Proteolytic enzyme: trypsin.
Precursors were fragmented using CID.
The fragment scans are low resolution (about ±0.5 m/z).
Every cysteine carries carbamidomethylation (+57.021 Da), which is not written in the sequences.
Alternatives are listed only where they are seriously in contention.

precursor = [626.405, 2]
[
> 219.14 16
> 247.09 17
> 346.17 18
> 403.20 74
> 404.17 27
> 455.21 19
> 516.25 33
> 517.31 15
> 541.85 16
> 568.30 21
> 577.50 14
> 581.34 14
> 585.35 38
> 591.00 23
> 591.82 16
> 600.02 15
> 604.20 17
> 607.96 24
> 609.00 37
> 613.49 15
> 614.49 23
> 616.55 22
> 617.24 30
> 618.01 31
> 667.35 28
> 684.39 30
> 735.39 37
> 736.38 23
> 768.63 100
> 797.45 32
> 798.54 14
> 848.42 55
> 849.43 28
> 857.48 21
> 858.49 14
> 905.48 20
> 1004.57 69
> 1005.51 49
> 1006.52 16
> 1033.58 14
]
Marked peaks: 585.35 [y5] | 684.39 [y6 +V] | 797.45 [y7 +I] | 455.21 [b4] | 568.30 [b5 +I] | 667.35 [b6 +V] | 617.24 [prec-H2O 2+] | 798.54 [y7 13C]
Top hit: IELVIVSPLLR
Estimated confidence: 90%
Also possible: none
Modified residues: none | Chemical formula: C59H106N14O15 | Share of listed intensity explained: 19% | Bonds covered: 3 of 10 | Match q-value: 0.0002 | Neutral mass: 1250.795 Da